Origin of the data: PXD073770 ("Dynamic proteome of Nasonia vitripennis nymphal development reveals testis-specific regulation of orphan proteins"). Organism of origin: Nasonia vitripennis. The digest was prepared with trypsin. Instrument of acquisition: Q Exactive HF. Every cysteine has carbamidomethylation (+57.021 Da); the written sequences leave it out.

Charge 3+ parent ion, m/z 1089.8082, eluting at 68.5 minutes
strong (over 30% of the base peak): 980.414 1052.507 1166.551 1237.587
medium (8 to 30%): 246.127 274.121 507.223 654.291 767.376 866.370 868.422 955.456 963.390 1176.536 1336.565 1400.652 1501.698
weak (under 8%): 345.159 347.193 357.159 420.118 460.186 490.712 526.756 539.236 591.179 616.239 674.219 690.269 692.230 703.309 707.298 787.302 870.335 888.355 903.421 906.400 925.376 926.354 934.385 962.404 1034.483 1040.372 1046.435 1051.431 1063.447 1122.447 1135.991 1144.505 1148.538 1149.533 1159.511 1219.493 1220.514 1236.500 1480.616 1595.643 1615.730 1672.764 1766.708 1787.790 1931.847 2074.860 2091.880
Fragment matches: a2 at 246.13, b2 at 274.12, b3 at 345.16, y3 at 347.19, int(PVC) at 357.16, int(CGSD) at 420.12, b4 at 460.19, b8++ at 490.71, y4 at 507.22, y9++ at 526.76, b9++ at 539.24, int(PVCGSD) at 616.24, y5 at 654.29, b6 at 703.31, y6 at 767.38, b7 at 866.37, y7 at 868.42, b17-H2O++ at 925.38, b17++ at 934.39, y8 at 955.46, b8-H2O at 962.40, b8-NH3 at 963.39, b8 at 980.41, y19++ at 1046.44, b19++ at 1051.43, y9 at 1052.51, y21-NH3++ at 1135.99, y21++ at 1144.51, y10-H2O at 1148.54, y10-NH3 at 1149.53, b10-NH3 at 1159.51, y10 at 1166.55, b10 at 1176.54, y11 at 1237.59, b11 at 1336.57, y12 at 1400.65, b13 at 1480.62, y13 at 1501.70, b14 at 1595.64, y14 at 1615.73, y15 at 1672.76, b16 at 1766.71, y16 at 1787.79, y18 at 1931.85, y19-NH3 at 2074.86, y19 at 2091.88
Putative IDs:
- CIADKDYNPVCGSDGNTYANPSTLFCAEK	99%
Modified residues: only the fixed ones | Chemical formula: C137H207N37O50S3 | Precursor mass error: +2.2 ppm | Backbone bonds with an ion: 23 of 28 | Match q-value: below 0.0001 | Neutral mass: 3266.403 Da | Order taken from the database: C1-I2, K5-D6, G12-S13, A27-K29